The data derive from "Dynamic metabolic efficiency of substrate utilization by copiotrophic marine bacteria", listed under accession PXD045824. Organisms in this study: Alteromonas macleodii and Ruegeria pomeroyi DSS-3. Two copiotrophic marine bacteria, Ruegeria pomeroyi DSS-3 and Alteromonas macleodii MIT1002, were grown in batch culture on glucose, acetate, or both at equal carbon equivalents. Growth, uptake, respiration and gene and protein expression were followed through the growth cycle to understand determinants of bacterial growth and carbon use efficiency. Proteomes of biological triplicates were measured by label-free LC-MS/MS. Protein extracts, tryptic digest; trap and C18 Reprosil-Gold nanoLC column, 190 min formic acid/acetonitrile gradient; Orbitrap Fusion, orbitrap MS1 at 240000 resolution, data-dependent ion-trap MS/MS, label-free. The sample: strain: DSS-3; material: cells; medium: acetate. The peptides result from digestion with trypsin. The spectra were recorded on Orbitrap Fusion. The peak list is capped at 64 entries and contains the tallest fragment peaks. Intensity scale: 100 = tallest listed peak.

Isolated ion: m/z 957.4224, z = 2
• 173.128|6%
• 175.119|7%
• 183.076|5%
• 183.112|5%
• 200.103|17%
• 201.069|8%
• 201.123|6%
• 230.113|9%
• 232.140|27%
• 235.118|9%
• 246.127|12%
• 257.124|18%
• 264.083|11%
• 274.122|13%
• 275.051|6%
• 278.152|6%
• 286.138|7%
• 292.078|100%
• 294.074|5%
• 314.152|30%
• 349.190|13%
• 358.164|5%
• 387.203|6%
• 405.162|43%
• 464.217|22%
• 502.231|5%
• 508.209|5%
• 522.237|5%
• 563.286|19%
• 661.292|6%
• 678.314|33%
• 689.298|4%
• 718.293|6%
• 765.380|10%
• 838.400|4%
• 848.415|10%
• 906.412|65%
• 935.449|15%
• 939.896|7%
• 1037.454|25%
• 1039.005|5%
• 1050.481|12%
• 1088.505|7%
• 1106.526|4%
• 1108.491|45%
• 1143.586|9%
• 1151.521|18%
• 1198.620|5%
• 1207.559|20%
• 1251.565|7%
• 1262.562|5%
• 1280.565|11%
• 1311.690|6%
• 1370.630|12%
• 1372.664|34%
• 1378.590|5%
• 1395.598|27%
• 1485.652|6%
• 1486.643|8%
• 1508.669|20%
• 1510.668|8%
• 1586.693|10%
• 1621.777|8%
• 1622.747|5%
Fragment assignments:
175.119	y1
183.076	b2-NH3
200.103	b2
230.113	internal GAT
232.140	y2
257.124	b3
661.292	y6-NH3
678.314	y6
906.412	y8
1037.454	y9
1108.491	y10
1207.559	y11
1370.630	y12
1485.652	y13
1486.643	y13 13C
1586.693	y14
Candidates:
1. AQGATDYVAMPMPFSDGR 90%
Modifications: none
Intensity explained: 34%
Backbone bonds with an ion: 12 of 17
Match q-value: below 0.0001
Source protein: Adenylate/guanylate cyclase (SPO3455, Q5LMV7)
Observed mass: 1912.830 Da
Order not shown by the fragments: A1-Q2, P11-M12, P13-D16
Likely co-fragmented peptide: MC(+57.02)ILDETDSGLDVDAMK/2 at m/z 956.92, with y2 278.152, b2 292.078, y3 349.190, b3 405.162, y4 464.217, y5 563.286, y8 848.415, y9 935.449, y10 1050.481, y11 1151.521, y12 1280.565, y13 1395.598, y14 1508.669